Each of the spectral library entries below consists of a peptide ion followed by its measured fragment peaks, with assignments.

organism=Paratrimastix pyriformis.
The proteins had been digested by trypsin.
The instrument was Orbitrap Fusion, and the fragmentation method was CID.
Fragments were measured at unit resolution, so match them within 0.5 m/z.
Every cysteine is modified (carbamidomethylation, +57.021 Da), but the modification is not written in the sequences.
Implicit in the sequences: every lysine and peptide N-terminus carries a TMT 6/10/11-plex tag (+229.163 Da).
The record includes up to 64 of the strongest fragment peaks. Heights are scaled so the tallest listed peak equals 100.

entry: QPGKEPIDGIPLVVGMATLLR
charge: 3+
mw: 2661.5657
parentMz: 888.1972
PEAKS
picco 330.3 int. 5 a1
picco 358.3 int. 17 b1
picco 435.4 int. 4 b4^2+
picco 486.0 int. 6
picco 499.8 int. 12 b5^2+
picco 548.7 int. 5 b6^2+
picco 569.1 int. 4
picco 591.1 int. 7
picco 605.0 int. 8 b7^2+
picco 641.4 int. 6
picco 653.9 int. 6
picco 662.3 int. 69 b8^2+
picco 663.0 int. 42
picco 690.8 int. 29 b9^2+
picco 691.6 int. 24
picco 732.3 int. 4
picco 733.7 int. 30
picco 738.2 int. 4
picco 747.6 int. 100 b10^2+
picco 757.3 int. 4
picco 761.4 int. 10 y7
picco 762.5 int. 11
picco 769.3 int. 7 y20^3+
picco 796.0 int. 5 b11^2+
picco 798.0 int. 5
picco 810.3 int. 9
picco 844.7 int. 6
picco 848.7 int. 5
picco 852.8 int. 9 b12^2+
picco 856.2 int. 8
picco 860.3 int. 8
picco 861.4 int. 9
picco 862.2 int. 4
picco 867.0 int. 5
picco 869.5 int. 6 b4
picco 870.9 int. 10
picco 876.5 int. 4
picco 877.2 int. 8
picco 879.8 int. 5
picco 902.1 int. 11 b13^2+
picco 952.3 int. 6
picco 959.6 int. 7 y9
picco 966.5 int. 10
picco 967.4 int. 5
picco 980.6 int. 9 b5-18 or b15^2+
picco 998.5 int. 5 b5
picco 1046.1 int. 6
picco 1057.9 int. 5
picco 1058.7 int. 6
picco 1094.2 int. 5
picco 1102.3 int. 5
picco 1136.8 int. 4
picco 1153.7 int. 77 y20^2+
picco 1154.8 int. 5
picco 1169.9 int. 63 y11
picco 1170.8 int. 52 y11 13C
picco 1171.8 int. 15
picco 1253.2 int. 6
picco 1254.2 int. 16
picco 1255.3 int. 10
picco 1339.9 int. 26 y13
picco 1340.9 int. 30
picco 1494.7 int. 8
picco 1666.0 int. 8
Estimated confidence: 99%

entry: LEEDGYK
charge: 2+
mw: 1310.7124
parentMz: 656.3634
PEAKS
picco 230.3 int. 17
picco 315.3 int. 5 a1
picco 343.3 int. 11 b1
picco 376.3 int. 13 y1
picco 444.3 int. 4 a2
picco 472.4 int. 23 b2
picco 539.3 int. 5 y2
picco 548.5 int. 2
picco 573.2 int. 5
picco 576.6 int. 2
picco 578.2 int. 4
picco 579.3 int. 3
picco 595.2 int. 2
picco 596.3 int. 100 y3
picco 597.3 int. 6 y3 13C
picco 600.3 int. 2
picco 601.3 int. 16 b3
picco 602.3 int. 3 b3 13C
picco 603.2 int. 5
picco 607.7 int. 2
picco 618.4 int. 2
picco 619.3 int. 3
picco 620.3 int. 3
picco 621.3 int. 2
picco 623.5 int. 5
picco 624.4 int. 67
picco 625.2 int. 9
picco 626.5 int. 2
picco 628.2 int. 3
picco 633.4 int. 2
picco 634.6 int. 4
picco 635.6 int. 2
picco 638.2 int. 5
picco 640.7 int. 4
picco 642.8 int. 2
picco 644.4 int. 7
picco 645.8 int. 3
picco 647.4 int. 26 precursor-18^2+
picco 649.0 int. 3
picco 650.2 int. 3
picco 673.7 int. 2
picco 693.2 int. 2
picco 711.3 int. 14 y4
picco 715.3 int. 2
picco 716.4 int. 98 b4
picco 758.1 int. 2
picco 773.5 int. 5
picco 822.3 int. 2
picco 840.4 int. 15 y5
picco 908.4 int. 6 a6
picco 936.4 int. 8 b6
picco 951.3 int. 3
picco 954.4 int. 5
picco 969.7 int. 22 y6
picco 1082.5 int. 12
picco 1136.6 int. 2
picco 1137.7 int. 3
picco 1138.6 int. 2
picco 1139.5 int. 5
picco 1153.7 int. 8
picco 1154.6 int. 11
picco 1155.6 int. 16
picco 1156.6 int. 30
picco 1157.6 int. 21
Estimated confidence: 99%

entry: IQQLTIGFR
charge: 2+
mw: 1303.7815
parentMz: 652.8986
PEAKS
picco 230.2 int. 38
picco 276.2 int. 4
picco 305.1 int. 7 y2-17
picco 315.3 int. 22 a1
picco 343.2 int. 35 b1
picco 362.2 int. 22 y3-17
picco 376.4 int. 5
picco 379.1 int. 11 y3
picco 398.2 int. 5
picco 407.3 int. 4
picco 440.8 int. 5
picco 454.7 int. 5
picco 471.2 int. 26 b2
picco 475.3 int. 10
picco 483.1 int. 4
picco 492.2 int. 14 y4
picco 571.4 int. 6 a3
picco 572.5 int. 4
picco 576.3 int. 8 y5-17
picco 593.3 int. 15 y5
picco 599.3 int. 36 b3
picco 621.7 int. 15
picco 630.8 int. 42
picco 631.8 int. 13
picco 634.9 int. 13
picco 637.0 int. 5
picco 641.8 int. 4
picco 643.8 int. 66 precursor-18^2+
picco 644.5 int. 25
picco 645.3 int. 4
picco 684.4 int. 8
picco 704.3 int. 3
picco 705.2 int. 3
picco 706.3 int. 19 y6
picco 711.5 int. 3
picco 712.4 int. 25 b4
picco 733.3 int. 4
picco 769.3 int. 6
picco 773.3 int. 5
picco 795.5 int. 14 b5-18
picco 813.5 int. 49 b5
picco 816.9 int. 4
picco 834.4 int. 21 y7
picco 882.5 int. 4
picco 908.5 int. 21 b6-18
picco 926.7 int. 35 b6
picco 944.4 int. 10
picco 945.3 int. 12
picco 962.6 int. 100 y8
picco 983.5 int. 29 b7
picco 984.3 int. 4
picco 1029.7 int. 5
picco 1075.7 int. 22
picco 1102.7 int. 7 a8
picco 1129.5 int. 3
picco 1130.7 int. 21 b8
picco 1132.0 int. 4
picco 1132.8 int. 5
picco 1146.7 int. 17
picco 1147.7 int. 26
picco 1148.8 int. 18
picco 1149.8 int. 67
picco 1150.9 int. 24
picco 1152.2 int. 3
Estimated confidence: 99%